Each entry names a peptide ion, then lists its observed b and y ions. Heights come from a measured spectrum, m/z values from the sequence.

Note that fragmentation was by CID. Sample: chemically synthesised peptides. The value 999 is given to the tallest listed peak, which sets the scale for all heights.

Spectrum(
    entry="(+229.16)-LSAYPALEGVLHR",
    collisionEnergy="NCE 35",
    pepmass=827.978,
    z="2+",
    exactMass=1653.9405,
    Mz=np.array([312.178, 343.254, 412.243, 425.262, 430.286, 447.761, 496.288, 501.323, 577.819, 581.352, 656.854, 664.387, 710.394, 740.922, 761.440, 832.477, 894.516, 945.561, 991.568, 1074.603, 1131.625, 1154.632, 1225.669, 1230.693, 1312.701, 1343.777, 1480.836]),
    i=np.array([30, 270, 20, 30, 350, 10, 60, 430, 30, 420, 80, 589, 110, 60, 60, 20, 80, 70, 999, 270, 60, 370, 150, 90, 390, 210, 150]),
    label=["y2", "b1", "y7++", "y3", "b2", "y8++", "y9++", "b3", "y10++", "y5", "y12++", "b4", "y6", "b12++", "b5", "b6", "y8", "b7", "y9", "b8", "b9", "y10", "y11", "b10", "y12", "b11", "b12"]
)

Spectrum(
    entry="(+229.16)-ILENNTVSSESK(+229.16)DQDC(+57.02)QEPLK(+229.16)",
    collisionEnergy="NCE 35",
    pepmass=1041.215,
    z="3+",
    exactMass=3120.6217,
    Mz=np.array([343.254, 376.276, 456.338, 489.360, 559.789, 585.381, 586.413, 699.424, 715.455, 813.467, 843.514, 859.961, 880.993, 903.477, 914.514, 938.507, 967.998, 1002.536, 1003.544, 1011.514, 1013.583, 1055.030, 1060.050, 1100.615, 1118.571, 1155.088, 1187.647, 1204.094, 1212.110, 1246.630, 1269.131, 1316.690, 1333.653, 1361.657, 1373.684, 1390.195, 1403.722]),
    i=np.array([136, 318, 91, 45, 45, 136, 636, 91, 91, 182, 136, 91, 136, 227, 136, 908, 182, 318, 818, 999, 363, 91, 999, 136, 91, 91, 136, 91, 136, 272, 818, 182, 136, 136, 182, 272, 45]),
    label=["b1", "y1", "b2", "y2", "y7++", "b3", "y3", "b4", "y4", "b5", "y5", "y10++", "b12++", "y11++", "b6", "b13++", "y12++", "b14++", "y6", "y13++", "b7", "y14++", "b15++", "b8", "y7", "y16++", "b9", "b17++", "y17++", "y8", "y18++", "b10", "y19++", "y9", "b20++", "y20++", "b11"]
)

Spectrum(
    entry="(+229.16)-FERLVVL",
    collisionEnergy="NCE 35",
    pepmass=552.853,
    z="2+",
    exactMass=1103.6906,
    Mz=np.array([231.170, 377.239, 388.237, 437.771, 443.323, 487.305, 506.281, 599.424, 662.382, 728.466, 775.466, 874.535, 973.603]),
    i=np.array([120, 80, 300, 949, 30, 999, 280, 270, 40, 120, 30, 200, 70]),
    label=["y2", "b1", "b4++", "b5++", "y4", "b6++", "b2", "y5", "b3", "y6", "b4", "b5", "b6"]
)

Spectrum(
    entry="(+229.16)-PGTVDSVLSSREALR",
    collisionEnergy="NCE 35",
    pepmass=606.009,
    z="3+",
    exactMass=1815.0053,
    Mz=np.array([175.119, 288.203, 359.240, 366.212, 384.244, 409.728, 466.270, 485.292, 488.283, 515.804, 559.320, 584.361, 616.833, 644.384, 664.872, 666.367, 699.387, 716.891, 729.393, 731.416, 745.402, 764.912, 786.419, 818.448, 821.454, 885.488, 931.532, 998.572, 1117.632]),
    i=np.array([20, 10, 90, 20, 20, 10, 20, 50, 40, 30, 999, 509, 10, 40, 60, 50, 400, 50, 170, 20, 60, 120, 100, 20, 340, 110, 10, 20, 20]),
    label=["y1", "y2", "y3", "y6++", "b2", "y7++", "y8++", "b3", "y4", "y9++", "y10++", "b4", "y11++", "y5", "b11++", "y12++", "b5", "y13++", "b12++", "y6", "y14++", "b13++", "b6", "y7", "b14++", "b7", "y8", "b8", "y10"]
)

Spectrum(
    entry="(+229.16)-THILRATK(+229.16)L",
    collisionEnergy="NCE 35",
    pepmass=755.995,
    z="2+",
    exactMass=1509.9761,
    Mz=np.array([331.218, 468.277, 489.360, 511.819, 522.361, 581.361, 590.407, 661.445, 690.448, 694.445, 817.546, 850.546, 921.583, 930.630, 1022.631, 1043.714, 1180.773]),
    i=np.array([80, 120, 90, 20, 20, 160, 180, 200, 999, 90, 80, 100, 20, 130, 60, 100, 150]),
    label=["b1", "b2", "y2", "b7++", "y7++", "b3", "y3", "y4", "b8++", "b4", "y5", "b5", "b6", "y6", "b7", "y7", "y8"]
)

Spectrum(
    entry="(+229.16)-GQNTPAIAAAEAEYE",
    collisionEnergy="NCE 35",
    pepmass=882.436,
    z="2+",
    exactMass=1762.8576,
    Mz=np.array([311.124, 415.250, 440.166, 511.203, 529.293, 630.341, 640.246, 711.283, 727.394, 782.320, 798.431, 853.357, 911.515, 966.441, 982.552, 1053.589, 1124.626, 1134.531, 1235.579, 1253.669, 1324.706, 1453.748]),
    i=np.array([70, 10, 20, 70, 30, 240, 80, 90, 999, 100, 90, 200, 370, 40, 240, 240, 220, 130, 30, 200, 80, 100]),
    label=["y2", "b2", "y3", "y4", "b3", "b4", "y5", "y6", "b5", "y7", "b6", "y8", "b7", "y9", "b8", "b9", "b10", "y11", "y12", "b11", "b12", "b13"]
)

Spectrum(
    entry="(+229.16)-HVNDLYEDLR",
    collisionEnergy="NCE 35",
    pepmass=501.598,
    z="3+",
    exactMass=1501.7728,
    Mz=np.array([175.119, 288.203, 290.674, 348.172, 367.229, 403.230, 404.714, 466.298, 486.261, 519.249, 532.273, 550.782, 568.783, 580.340, 608.296, 664.838, 695.336, 808.451, 923.447]),
    i=np.array([40, 679, 140, 969, 100, 100, 380, 120, 200, 10, 350, 80, 20, 40, 999, 20, 909, 280, 60]),
    label=["y1", "y2", "b3++", "y5++", "b1", "y3", "y6++", "b2", "b6++", "y8++", "y4", "b7++", "y9++", "b3", "b8++", "b9++", "y5", "b5", "y7"]
)

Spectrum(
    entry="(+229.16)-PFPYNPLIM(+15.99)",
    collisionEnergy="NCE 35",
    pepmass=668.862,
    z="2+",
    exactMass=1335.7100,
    Mz=np.array([279.137, 392.221, 474.291, 489.274, 571.344, 603.317, 734.407, 848.450, 863.433, 945.503, 1058.587, 1171.671]),
    i=np.array([298, 13, 169, 727, 13, 91, 91, 999, 143, 13, 779, 960]),
    label=["y2", "y3", "b2", "y4", "b3", "y5", "b4", "b5", "y7", "b6", "b7", "b8"]
)